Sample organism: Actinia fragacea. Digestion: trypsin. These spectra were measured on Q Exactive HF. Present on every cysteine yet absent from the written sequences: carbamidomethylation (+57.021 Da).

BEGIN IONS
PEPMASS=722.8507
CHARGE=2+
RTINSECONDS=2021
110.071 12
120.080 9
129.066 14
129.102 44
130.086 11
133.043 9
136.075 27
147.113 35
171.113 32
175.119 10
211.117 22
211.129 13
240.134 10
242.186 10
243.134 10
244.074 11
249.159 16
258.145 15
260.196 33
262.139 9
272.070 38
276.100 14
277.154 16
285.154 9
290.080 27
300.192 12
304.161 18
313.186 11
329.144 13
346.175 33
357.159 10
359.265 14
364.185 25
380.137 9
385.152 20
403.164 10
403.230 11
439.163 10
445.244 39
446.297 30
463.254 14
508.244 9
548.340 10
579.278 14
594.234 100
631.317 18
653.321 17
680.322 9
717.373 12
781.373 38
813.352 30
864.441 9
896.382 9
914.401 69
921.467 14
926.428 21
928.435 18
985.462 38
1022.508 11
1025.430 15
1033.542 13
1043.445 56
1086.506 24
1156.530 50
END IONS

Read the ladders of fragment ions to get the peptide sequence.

The neutral mass of the precursor (m/z 722.8507, 2+) is 1443.687 Da.

Here is the y series, read from the C-terminus and starting from water plus a proton (19.018):
y1 147.113: +128.095 = K
y2 262.139: +115.026 = D
y4 508.244: +246.105 = a gap consistent with M(+15.99) + V
y5 579.278: +71.034 = A
y6 680.322: +101.044 = T
y7 781.373: +101.051 = T
y8 928.435: +147.062 = F
y9 985.462: +57.027 = G
y10 1086.506: +101.044 = T
Last y ion to whole peptide (MH+): 358.19 = unidentified residues

The b series is read from the N-terminus and starts from a proton (1.007):
b2 171.113: +170.106 = a gap consistent with A + V, or G + L/I
b3 258.145: +87.032 = S

Given the precursor mass, the b ion at 258.145 and the y ion at 1086.506 break bonds that are 101.05 apart: T

Putting the steps together: {170.106}STTGFTTA{246.105}DK. This is not a full sequence.

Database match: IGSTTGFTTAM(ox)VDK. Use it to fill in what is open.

The gap of 170.106 is IG, calculated 170.106.
The gap of 246.105 is M(ox)V, calculated 246.104.
Whole peptide: calculated 1443.692 Da, measured 1443.687.

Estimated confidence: firm, 99%
Interpreted peaks:
m/z 129.102: y1-18
m/z 781.373: y7
m/z 985.462: y9
m/z 147.113: y1
m/z 171.113: b2
m/z 1086.506: y10
m/z 928.435: y8
m/z 258.145: b3
m/z 921.467: y9-64
m/z 579.278: y5
m/z 717.373: y7-64
m/z 1022.508: y10-64
m/z 130.086: y1-17
m/z 240.134: b3-18
m/z 508.244: y4
m/z 120.080: Imm-F
m/z 864.441: y8-64
m/z 262.139: y2
m/z 680.322: y6